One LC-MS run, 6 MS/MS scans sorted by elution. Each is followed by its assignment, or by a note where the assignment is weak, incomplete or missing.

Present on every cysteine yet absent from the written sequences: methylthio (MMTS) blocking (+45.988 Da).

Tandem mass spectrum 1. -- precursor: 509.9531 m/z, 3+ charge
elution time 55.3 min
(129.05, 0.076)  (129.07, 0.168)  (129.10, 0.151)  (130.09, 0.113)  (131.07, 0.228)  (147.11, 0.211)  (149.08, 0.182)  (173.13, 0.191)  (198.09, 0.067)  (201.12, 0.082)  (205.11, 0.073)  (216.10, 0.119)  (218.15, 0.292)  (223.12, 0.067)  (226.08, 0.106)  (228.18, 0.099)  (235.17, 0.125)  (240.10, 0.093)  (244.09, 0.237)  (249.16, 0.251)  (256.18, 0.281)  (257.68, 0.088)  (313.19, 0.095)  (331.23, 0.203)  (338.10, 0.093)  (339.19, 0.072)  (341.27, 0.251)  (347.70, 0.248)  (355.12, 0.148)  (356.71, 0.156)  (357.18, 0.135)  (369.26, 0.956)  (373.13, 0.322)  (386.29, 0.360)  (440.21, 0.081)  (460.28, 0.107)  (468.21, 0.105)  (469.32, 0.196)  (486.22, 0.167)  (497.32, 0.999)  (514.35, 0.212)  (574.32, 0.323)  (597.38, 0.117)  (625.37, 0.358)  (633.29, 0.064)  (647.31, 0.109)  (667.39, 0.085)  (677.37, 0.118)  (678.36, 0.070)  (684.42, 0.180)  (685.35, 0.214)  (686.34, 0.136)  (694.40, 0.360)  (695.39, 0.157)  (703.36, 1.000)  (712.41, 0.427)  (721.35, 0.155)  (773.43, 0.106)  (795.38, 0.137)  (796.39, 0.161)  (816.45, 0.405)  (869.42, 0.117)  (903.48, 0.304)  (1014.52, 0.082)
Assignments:
- 129.10: y1-H2O
- 130.09: y1-NH3
- 147.11: y1
- 198.09: int. QS-H2O
- 201.12: y2-NH3
- 216.10: int. QS
- 218.15: y2
- 226.08: int. EN-H2O
- 228.18: a2
- 244.09: int. EN
- 249.16: b4++
- 256.18: b2
- 313.19: b5++
- 331.23: y3
- 341.27: a3
- 347.70: b6-H2O++
- 355.12: int. ENE-H2O
- 356.71: b6++
- 357.18: int. IEN
- 369.26: b3
- 373.13: int. ENE
- 460.28: y4
- 469.32: a4
- 486.22: int. IENE
- 497.32: b4
- 574.32: y5
- 597.38: a5
- 625.37: b5
- 677.37: y12-H2O++
- 684.42: a6
- 685.35: y6-H2O
- 694.40: b6-H2O
- 695.39: b6-NH3
- 703.36: y6
- 712.41: b6
- 816.45: y7
- 903.48: y8
- 1014.52: y9-NH3
Candidate: RVIQQSIENELAK - very strong, 99%
Matched intensity: 75% | Bond coverage: 11 of 12 | Precursor neutral mass: 1526.837 Da

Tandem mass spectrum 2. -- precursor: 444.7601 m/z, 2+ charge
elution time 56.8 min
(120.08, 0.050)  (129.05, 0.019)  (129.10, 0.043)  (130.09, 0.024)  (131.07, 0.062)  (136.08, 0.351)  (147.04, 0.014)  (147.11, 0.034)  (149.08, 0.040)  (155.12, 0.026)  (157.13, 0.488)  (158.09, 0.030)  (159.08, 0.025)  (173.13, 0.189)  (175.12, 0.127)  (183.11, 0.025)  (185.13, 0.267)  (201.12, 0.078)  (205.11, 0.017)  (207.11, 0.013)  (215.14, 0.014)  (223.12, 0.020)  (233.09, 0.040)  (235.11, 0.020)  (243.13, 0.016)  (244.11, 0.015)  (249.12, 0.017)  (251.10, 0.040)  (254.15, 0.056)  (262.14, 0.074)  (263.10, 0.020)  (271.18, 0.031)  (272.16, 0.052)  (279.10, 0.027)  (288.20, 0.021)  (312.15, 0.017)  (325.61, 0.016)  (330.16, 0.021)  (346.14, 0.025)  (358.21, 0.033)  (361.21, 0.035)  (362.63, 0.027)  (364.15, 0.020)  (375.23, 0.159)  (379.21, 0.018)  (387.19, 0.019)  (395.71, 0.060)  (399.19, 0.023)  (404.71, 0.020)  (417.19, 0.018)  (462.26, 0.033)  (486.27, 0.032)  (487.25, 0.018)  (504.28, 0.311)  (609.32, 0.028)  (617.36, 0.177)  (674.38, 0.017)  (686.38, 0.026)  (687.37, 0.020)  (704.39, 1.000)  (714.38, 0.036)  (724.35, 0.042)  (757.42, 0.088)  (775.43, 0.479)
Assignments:
- 157.13: a2
- 158.09: y1-NH3
- 159.08: int. AS
- 173.13: int. SL-CO
- 175.12: y1
- 183.11: int. SL-H2O
- 185.13: b2
- 201.12: int. SL
- 215.14: int. LE-CO
- 243.13: int. LE
- 254.15: b3-H2O
- 271.18: y2-NH3
- 272.16: b3
- 288.20: y2
- 312.15: int. SLE-H2O
- 330.16: int. SLE
- 358.21: y3-NH3
- 375.23: y3
- 379.21: y7-H2O++
- 417.19: int. SLES
- 486.27: y4-H2O
- 487.25: y4-NH3
- 504.28: y4
- 617.36: y5
- 686.38: y6-H2O
- 687.37: y6-NH3
- 704.39: y6
- 757.42: y7-H2O
- 775.43: y7
Candidate: LASLESIR - very strong, 99%
Matched intensity: 74% | Bond coverage: 7 of 7 | Precursor neutral mass: 887.506 Da

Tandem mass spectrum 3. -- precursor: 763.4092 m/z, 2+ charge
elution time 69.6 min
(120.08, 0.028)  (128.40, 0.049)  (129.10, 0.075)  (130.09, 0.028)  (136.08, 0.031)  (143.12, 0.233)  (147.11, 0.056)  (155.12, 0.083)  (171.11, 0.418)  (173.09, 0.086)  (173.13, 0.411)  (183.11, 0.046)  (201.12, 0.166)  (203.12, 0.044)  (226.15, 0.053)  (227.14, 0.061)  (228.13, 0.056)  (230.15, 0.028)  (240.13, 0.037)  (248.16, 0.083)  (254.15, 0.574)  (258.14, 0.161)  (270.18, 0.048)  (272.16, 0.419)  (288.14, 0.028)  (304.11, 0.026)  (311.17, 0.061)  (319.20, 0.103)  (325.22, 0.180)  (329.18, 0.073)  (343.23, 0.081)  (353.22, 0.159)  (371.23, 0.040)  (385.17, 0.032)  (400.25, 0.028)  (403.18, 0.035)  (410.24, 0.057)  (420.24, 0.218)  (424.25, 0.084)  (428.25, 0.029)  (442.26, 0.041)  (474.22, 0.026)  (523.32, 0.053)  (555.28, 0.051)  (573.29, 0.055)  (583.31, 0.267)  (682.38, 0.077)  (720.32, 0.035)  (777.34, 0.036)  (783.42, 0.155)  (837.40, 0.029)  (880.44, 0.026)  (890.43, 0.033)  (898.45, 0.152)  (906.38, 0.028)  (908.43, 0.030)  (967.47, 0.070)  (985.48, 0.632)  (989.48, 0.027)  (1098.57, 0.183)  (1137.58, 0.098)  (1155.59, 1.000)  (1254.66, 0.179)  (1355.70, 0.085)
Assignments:
- 129.10: y1-H2O
- 130.09: y1-NH3
- 136.08: imm Y
- 143.12: a2
- 147.11: y1
- 171.11: b2
- 173.09: int. AT
- 173.13: int. TV-CO
- 183.11: int. TV-H2O
- 201.12: int. TV
- 230.15: y2-H2O
- 240.13: int. TVG-H2O
- 248.16: y2
- 254.15: b3-H2O
- 258.14: int. TVG
- 270.18: int. VGL
- 272.16: b3
- 304.11: int. SDT
- 319.20: y3
- 329.18: int. ATVG
- 343.23: a4
- 353.22: b4-H2O
- 371.23: b4
- 400.25: a5
- 403.18: int. SDTV
- 410.24: b5-H2O
- 420.24: y4
- 428.25: b5
- 523.32: b6-H2O
- 583.31: y5
- 682.38: y6
- 783.42: y7
- 880.44: y8-H2O
- 898.45: y8
- 967.47: y9-H2O
- 985.48: y9
- 1098.57: y10
- 1137.58: y11-H2O
- 1155.59: y11
- 1254.66: y12
- 1355.70: y13
Candidate: VATVGLSDTVYTATK - very strong, 99%
Matched intensity: 85% | Bond coverage: 13 of 14 | Precursor neutral mass: 1524.804 Da

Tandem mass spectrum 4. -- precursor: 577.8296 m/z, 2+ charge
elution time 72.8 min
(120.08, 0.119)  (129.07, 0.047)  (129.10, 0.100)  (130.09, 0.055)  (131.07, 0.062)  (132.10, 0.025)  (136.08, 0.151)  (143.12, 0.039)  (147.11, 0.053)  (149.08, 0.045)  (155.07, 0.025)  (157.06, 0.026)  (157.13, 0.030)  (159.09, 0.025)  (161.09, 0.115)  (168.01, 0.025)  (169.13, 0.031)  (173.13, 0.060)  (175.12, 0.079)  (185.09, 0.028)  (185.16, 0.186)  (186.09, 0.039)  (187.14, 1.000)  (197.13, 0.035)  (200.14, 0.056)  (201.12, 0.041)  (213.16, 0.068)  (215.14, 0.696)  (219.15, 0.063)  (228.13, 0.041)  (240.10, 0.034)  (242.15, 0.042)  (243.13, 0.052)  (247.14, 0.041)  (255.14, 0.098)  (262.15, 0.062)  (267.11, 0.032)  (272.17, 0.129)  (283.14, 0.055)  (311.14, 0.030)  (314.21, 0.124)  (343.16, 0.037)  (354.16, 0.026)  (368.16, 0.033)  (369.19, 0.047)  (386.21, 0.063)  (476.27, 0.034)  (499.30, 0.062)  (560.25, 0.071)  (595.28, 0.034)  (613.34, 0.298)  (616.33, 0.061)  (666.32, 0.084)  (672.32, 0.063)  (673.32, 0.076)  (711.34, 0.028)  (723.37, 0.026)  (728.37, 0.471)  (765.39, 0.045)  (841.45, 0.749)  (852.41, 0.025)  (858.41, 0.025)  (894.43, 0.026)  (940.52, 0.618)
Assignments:
- 175.12: y1
- 185.16: int. LV-CO
- 187.14: a2
- 197.13: b2-H2O
- 200.14: int. NL-CO
- 213.16: int. LV
- 215.14: b2
- 228.13: int. NL
- 255.14: y2-NH3
- 272.17: y2
- 314.21: b3
- 343.16: int. LDN
- 369.19: y3-NH3
- 386.21: y3
- 499.30: y4
- 613.34: y5
- 711.34: y6-NH3
- 728.37: y6
- 841.45: y7
- 940.52: y8
Candidate: TLVLDNLNPR - very strong, 99%
Matched intensity: 69% | Bond coverage: 8 of 9 | Precursor neutral mass: 1153.645 Da

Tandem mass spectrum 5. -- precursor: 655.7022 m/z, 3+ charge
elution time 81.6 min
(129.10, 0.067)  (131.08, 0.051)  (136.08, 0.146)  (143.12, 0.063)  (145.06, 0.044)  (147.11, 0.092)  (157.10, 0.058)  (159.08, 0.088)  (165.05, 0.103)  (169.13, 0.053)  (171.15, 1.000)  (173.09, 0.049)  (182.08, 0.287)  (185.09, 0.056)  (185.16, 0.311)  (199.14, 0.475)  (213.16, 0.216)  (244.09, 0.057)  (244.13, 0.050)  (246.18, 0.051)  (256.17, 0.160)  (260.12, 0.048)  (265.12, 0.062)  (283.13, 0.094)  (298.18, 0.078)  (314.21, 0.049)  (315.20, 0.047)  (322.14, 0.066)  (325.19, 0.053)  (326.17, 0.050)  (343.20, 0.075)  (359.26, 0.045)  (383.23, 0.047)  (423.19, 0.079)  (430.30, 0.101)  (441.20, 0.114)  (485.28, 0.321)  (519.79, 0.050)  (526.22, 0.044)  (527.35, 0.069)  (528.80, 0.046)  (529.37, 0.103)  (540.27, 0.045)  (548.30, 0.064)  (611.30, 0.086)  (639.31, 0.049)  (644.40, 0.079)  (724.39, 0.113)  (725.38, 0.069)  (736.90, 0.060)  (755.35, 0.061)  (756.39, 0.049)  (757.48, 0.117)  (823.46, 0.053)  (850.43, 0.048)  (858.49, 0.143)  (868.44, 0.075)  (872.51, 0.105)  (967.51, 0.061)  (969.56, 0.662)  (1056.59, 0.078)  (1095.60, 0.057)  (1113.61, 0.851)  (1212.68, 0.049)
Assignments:
- 129.10: y1-H2O
- 147.11: y1
- 256.17: a3
- 430.30: y4
- 527.35: y5
- 858.49: y8
Candidate: VSPSVVVENPVETTPIVAK - weak, 60%
Precursor neutral mass: 1964.085 Da
Likely co-fragmented peptide: VVGSPDLDVALVK/2 at m/z 656.38, with b2 199.14, y2 246.18, b4 343.20, y3 359.26, y5 529.37, y6 644.40, y7 757.48, y8 872.51, y9 969.56, y10 1056.59, y11 1113.61, y12 1212.68

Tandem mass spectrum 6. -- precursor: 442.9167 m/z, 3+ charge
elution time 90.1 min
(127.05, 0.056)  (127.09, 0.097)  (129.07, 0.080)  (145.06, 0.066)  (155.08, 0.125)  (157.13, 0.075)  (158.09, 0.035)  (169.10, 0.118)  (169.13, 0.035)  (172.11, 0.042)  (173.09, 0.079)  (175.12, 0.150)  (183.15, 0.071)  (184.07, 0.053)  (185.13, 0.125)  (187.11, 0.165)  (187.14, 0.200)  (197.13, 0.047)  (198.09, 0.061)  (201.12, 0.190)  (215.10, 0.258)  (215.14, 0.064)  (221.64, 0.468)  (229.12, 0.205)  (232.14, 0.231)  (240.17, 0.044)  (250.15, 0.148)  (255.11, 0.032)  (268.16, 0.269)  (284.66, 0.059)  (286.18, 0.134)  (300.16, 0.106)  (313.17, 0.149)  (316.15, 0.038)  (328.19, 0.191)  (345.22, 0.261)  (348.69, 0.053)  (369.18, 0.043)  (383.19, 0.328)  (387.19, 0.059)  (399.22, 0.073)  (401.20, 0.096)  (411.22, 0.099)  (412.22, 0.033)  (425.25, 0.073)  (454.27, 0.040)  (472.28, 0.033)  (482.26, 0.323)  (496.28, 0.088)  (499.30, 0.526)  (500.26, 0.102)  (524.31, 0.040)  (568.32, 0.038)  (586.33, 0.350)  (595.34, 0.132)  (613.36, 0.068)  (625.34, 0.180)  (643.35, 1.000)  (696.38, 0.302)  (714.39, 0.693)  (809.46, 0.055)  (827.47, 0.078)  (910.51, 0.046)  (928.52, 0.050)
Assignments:
- 127.05: int. GS-H2O
- 127.09: int. GP-CO
- 129.07: int. AG
- 145.06: int. GS
- 155.08: int. GP
- 157.13: int. LA-CO
- 158.09: y1-NH3
- 173.09: int. AT
- 175.12: y1
- 185.13: int. LA
- 187.11: a2
- 187.14: int. TI-CO
- 197.13: int. TI-H2O
- 201.12: int. DL-CO
- 215.10: b2
- 215.14: int. TI
- 221.64: y4++
- 229.12: int. DL
- 232.14: y2
- 250.15: y5++
- 268.16: int. GPL
- 284.66: y6-H2O++
- 286.18: int. LAT
- 300.16: int. DLA
- 313.17: y7-H2O++
- 328.19: b3
- 345.22: y3
- 348.69: y8-H2O++
- 399.22: b4
- 401.20: int. DLAT
- 425.25: y4-NH3
- 482.26: b5-H2O
- 499.30: y5
- 568.32: y6-H2O
- 586.33: y6
- 595.34: b6-H2O
- 613.36: b6
- 625.34: y7-H2O
- 643.35: y7
- 696.38: y8-H2O
- 714.39: y8
- 809.46: y9-H2O
- 827.47: y9
- 910.51: y10-H2O
- 928.52: y10
Candidate: VDLATIAGSGPLGR - very strong, 99%
Matched intensity: 86% | Bond coverage: 12 of 13 | Precursor neutral mass: 1325.728 Da

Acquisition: Taxonomy: Marchantia polymorpha. The sample was digested using trypsin. Instrument: Orbitrap Exploris 480; fragmentation: HCD.